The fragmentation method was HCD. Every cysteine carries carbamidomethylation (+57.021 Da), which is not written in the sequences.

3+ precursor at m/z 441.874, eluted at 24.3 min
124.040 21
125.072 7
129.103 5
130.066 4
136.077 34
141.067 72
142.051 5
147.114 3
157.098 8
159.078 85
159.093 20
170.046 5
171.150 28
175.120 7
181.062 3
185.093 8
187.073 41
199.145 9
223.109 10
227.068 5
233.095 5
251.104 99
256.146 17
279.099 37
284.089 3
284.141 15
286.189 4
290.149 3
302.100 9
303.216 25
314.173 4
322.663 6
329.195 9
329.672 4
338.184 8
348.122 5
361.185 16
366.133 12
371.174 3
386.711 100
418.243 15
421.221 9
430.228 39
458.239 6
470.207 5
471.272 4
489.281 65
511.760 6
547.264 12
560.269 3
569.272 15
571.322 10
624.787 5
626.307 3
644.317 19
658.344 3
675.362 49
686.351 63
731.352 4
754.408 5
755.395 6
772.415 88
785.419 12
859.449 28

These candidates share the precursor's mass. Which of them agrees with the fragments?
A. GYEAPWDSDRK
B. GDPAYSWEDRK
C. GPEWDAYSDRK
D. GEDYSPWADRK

Option D, GEDYSPWADRK.

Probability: 99%
Fragment ions: 129.103 [y1-H2O] | 136.077 [imm(Y)] | 147.114 [y1] | 157.098 [internal SP-CO] | 159.078 [a2] | 159.093 [imm(W)] | 185.093 [internal SP] | 187.073 [b2] | 223.109 [internal YS-CO] | 233.095 [internal YS-H2O] | 251.104 [internal YS] | 256.146 [internal PW-CO] | 279.099 [internal DY] | 284.089 [b3-H2O] | 284.141 [internal PW] | 286.189 [y2-NH3] | 302.100 [b3] | 303.216 [y2] | 329.672 [y5-NH3 2+] | 338.184 [y5 2+] | 348.122 [internal DYS-H2O] | 366.133 [internal DYS] | 371.174 [internal SPW] | 386.711 [y6 2+] | 418.243 [y3] | 421.221 [y7-H2O 2+] | 430.228 [y7 2+] | 470.207 [internal PWAD] | 471.272 [y4-H2O] | 489.281 [y4] | 511.760 [y8 2+] | 560.269 [y9-H2O 2+] | 569.272 [y9 2+] | 624.787 [y10-H2O 2+] | 626.307 [internal PWADR] | 675.362 [y5] | 754.408 [y6-H2O] | 755.395 [y6-NH3] | 772.415 [y6] | 859.449 [y7]